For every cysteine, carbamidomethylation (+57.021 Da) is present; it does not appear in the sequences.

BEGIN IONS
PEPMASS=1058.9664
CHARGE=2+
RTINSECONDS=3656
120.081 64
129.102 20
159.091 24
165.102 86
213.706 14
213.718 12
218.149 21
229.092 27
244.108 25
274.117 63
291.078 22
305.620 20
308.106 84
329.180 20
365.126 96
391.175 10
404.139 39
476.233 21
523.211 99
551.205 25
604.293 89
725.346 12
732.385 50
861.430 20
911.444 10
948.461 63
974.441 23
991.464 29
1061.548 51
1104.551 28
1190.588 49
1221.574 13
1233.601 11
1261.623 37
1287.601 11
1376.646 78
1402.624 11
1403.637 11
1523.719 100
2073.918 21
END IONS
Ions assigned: no assignments
Plausible peptides: not identified
Observed mass: 2115.918 Da

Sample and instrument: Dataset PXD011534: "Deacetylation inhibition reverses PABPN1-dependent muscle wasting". Organism: Mus musculus. Conditions of this sample: genotype: PABPN1 knockdown (shRNA); extract: acetyl-lysine peptide enrichment. Proteins were cut into peptides with trypsin. The instrument used was Q Exactive.